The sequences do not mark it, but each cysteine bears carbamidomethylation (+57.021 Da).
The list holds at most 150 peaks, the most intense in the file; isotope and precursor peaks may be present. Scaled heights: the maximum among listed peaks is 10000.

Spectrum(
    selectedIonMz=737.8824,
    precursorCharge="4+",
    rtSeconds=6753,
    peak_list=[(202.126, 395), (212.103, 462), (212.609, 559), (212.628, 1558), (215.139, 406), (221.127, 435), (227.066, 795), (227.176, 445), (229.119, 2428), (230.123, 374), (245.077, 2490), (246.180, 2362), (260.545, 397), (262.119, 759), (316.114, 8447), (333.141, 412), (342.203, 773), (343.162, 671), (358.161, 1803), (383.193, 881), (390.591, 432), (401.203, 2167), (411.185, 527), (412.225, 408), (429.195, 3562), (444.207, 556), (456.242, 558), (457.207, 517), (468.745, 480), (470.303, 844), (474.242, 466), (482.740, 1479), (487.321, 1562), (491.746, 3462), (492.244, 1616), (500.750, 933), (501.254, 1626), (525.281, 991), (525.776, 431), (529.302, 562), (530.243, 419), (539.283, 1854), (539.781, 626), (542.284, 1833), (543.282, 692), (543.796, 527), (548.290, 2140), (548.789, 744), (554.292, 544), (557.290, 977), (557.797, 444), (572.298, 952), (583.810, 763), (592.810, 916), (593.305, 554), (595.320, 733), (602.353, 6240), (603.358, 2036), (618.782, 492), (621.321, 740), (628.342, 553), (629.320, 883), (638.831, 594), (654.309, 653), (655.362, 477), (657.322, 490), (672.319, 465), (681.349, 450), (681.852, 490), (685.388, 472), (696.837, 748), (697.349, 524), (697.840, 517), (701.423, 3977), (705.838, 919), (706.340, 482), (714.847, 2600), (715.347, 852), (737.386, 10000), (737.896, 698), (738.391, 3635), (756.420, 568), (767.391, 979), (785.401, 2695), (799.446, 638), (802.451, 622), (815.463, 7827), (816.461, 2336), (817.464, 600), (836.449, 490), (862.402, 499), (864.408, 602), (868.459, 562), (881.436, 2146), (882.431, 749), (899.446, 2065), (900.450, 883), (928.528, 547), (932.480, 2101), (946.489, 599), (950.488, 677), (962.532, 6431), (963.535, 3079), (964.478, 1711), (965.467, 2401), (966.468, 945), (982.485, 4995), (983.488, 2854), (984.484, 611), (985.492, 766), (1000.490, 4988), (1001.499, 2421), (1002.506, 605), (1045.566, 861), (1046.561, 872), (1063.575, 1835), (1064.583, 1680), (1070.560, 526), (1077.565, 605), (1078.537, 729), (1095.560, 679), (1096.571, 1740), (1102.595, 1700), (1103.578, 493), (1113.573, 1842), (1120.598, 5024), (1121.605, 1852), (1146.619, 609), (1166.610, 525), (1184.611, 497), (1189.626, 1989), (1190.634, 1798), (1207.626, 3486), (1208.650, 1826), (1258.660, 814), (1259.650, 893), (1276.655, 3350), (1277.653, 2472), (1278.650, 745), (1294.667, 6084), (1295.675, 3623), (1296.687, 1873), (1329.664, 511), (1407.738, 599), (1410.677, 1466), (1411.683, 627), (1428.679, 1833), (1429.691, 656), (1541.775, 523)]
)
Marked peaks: [(246.180, "y2"), (487.321, "y4"), (602.353, "y5"), (701.423, "y6"), (815.463, "y7"), (962.532, "y8"), (1063.575, "y9"), (1120.598, "y10"), (1207.626, "y11"), (1294.667, "y12"), (1407.738, "y13"), (245.077, "b2"), (316.114, "b3"), (429.195, "b4"), (557.290, "b5"), (672.319, "b6"), (785.401, "b7"), (899.446, "b8"), (1000.490, "b9"), (500.750, "b9++"), (1113.573, "b10"), (1184.611, "b11"), (592.810, "b11++"), (657.322, "b12++"), (1428.679, "b13"), (714.847, "b13++"), (1541.775, "b14"), (470.303, "y4-NH3"), (342.203, "y6-H2O++"), (1045.566, "y9-H2O"), (1046.561, "y9-NH3"), (1102.595, "y10-H2O"), (1103.578, "y10-NH3"), (1189.626, "y11-H2O"), (595.320, "y11-H2O++"), (1276.655, "y12-H2O"), (638.831, "y12-H2O++"), (227.066, "b2-H2O"), (411.185, "b4-H2O"), (539.283, "b5-H2O"), (654.309, "b6-H2O"), (767.391, "b7-H2O"), (881.436, "b8-H2O"), (982.485, "b9-H2O"), (491.746, "b9-H2O++"), (1095.560, "b10-H2O"), (548.290, "b10-H2O++"), (1166.610, "b11-H2O"), (583.810, "b11-H2O++"), (1410.677, "b13-H2O"), (705.838, "b13-H2O++"), (985.492, "b19-NH3++"), (401.203, "a4"), (215.139, "internal TL"), (227.176, "internal LL"), (229.119, "internal DL"), (262.119, "internal FN"), (333.141, "internal SSGT"), (343.162, "internal DLN"), (358.161, "internal EDL"), (444.207, "internal DLNT"), (456.242, "internal VDQI"), (457.207, "internal NVDQ"), (230.123, "internal DL M+1"), (492.244, "b9-H2O++ M+1"), (548.789, "b10-H2O++ M+1"), (603.358, "y5 M+1"), (706.340, "b13-H2O++ M+1"), (715.347, "b13++ M+1"), (816.461, "y7 M+1"), (817.464, "y7 M+2"), (900.450, "b8 M+1"), (963.535, "y8 M+1"), (983.488, "b9-H2O M+1"), (984.484, "b9-H2O M+2"), (1001.499, "b9 M+1"), (1002.506, "b9 M+2"), (1064.583, "y9 M+1"), (1121.605, "y10 M+1"), (1190.634, "y11-H2O M+1"), (1277.653, "y12-H2O M+1"), (1278.650, "y12-H2O M+2"), (1295.675, "y12 M+1"), (1296.687, "y12 M+2"), (1411.683, "b13-H2O M+1"), (1429.691, "b13 M+1")]
Matches:
1. EDALKDLNTLAEDLLSSGTFNVDQIVK: confident
Modifications: none
Molecular formula: C128H210N32O47
Monoisotopic mass: 2947.5026 Da
Intensity explained: 73%
Protein: Spectrin alpha chain, erythrocytic 1 (SPTA1, P02549)
Protein positions: 1660-1686
Observed mass: 2947.500 Da

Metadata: Biological source: Homo sapiens. Experimental condition: material: lung tissue; clinical group: adjacent non-malignant lung tissue; method: nanoLC-MS/MS, Q Exactive Plus, data-dependent, label-free. Peptides were generated by digestion with trypsin. These are HCD spectra.